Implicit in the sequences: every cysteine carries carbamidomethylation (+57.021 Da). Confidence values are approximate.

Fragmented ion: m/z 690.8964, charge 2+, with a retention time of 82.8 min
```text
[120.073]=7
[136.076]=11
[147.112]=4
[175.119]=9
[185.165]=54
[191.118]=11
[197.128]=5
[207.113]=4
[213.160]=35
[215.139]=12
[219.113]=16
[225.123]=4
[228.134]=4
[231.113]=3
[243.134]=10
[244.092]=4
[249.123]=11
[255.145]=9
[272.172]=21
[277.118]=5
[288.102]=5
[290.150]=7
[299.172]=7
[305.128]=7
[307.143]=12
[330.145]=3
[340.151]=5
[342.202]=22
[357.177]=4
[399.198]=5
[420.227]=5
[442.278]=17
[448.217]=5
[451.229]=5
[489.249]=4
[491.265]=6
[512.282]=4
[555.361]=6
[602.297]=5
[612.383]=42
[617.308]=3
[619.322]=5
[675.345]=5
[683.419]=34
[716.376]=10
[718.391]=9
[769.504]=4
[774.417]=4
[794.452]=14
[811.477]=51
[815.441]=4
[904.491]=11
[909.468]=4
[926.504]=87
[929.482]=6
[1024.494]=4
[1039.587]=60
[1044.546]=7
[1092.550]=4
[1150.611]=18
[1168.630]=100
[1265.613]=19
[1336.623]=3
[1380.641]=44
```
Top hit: VIEIDQAGLGLPR
Chance of being right: 0.99
Calculated mass: 1379.7773 Da | Source protein: Peptidase M13 N-terminal domain-containing protein (g.34088, A0A1B6F4Q7) | Residues: 182-194 | Residues the ladder does not order: V1-I2, G10-L11
Explained peaks:
```text
[120.073]=7 <unknown>
[136.076]=11 <unknown>
[147.112]=4 <unknown>
[175.119]=9 <y1>
[185.165]=54 <a2>
[191.118]=11 <unknown>
[197.128]=5 <unknown>
[207.113]=4 <unknown>
[213.160]=35 <b2>
[215.139]=12 <int IE-CO>
[219.113]=16 <unknown>
[225.123]=4 <int IE-H2O>
[228.134]=4 <int GLG>
[231.113]=3 <unknown>
[243.134]=10 <int IE>
[244.092]=4 <int DQ>
[249.123]=11 <unknown>
[255.145]=9 <y2-NH3>
[272.172]=21 <y2>
[277.118]=5 <unknown>
[288.102]=5 <unknown>
[290.150]=7 <unknown>
[299.172]=7 <int AGLG>
[305.128]=7 <unknown>
[307.143]=12 <unknown>
[330.145]=3 <unknown>
[340.151]=5 <unknown>
[342.202]=22 <b3>
[357.177]=4 <int IDQ>
[399.198]=5 <unknown>
[420.227]=5 <unknown>
[442.278]=17 <y4>
[448.217]=5 <unknown>
[451.229]=5 <unknown>
[489.249]=4 <unknown>
[491.265]=6 <unknown>
[512.282]=4 <unknown>
[555.361]=6 <y5>
[602.297]=5 <unknown>
[612.383]=42 <y6>
[617.308]=3 <unknown>
[619.322]=5 <unknown>
[675.345]=5 <unknown>
[683.419]=34 <y7>
[716.376]=10 <unknown>
[718.391]=9 <unknown>
[769.504]=4 <unknown>
[774.417]=4 <unknown>
[794.452]=14 <y8-NH3>
[811.477]=51 <y8>
[815.441]=4 <unknown>
[904.491]=11 <unknown>
[909.468]=4 <unknown>
[926.504]=87 <y9>
[929.482]=6 <unknown>
[1024.494]=4 <unknown>
[1039.587]=60 <y10>
[1044.546]=7 <unknown>
[1092.550]=4 <unknown>
[1150.611]=18 <y11-H2O>
[1168.630]=100 <y11>
[1265.613]=19 <unknown>
[1336.623]=3 <unknown>
[1380.641]=44 <unknown>
```

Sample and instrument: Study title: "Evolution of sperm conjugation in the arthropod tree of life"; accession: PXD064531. The sample: organism: Cuerna striata; material: spermatostyles (pooled from several males); extract: SDS-PAGE gel slice, in-gel tryptic digest; fraction: gel slice 2. Protein digestion was performed with trypsin. The experiment used Orbitrap Fusion Lumos as its mass spectrometer.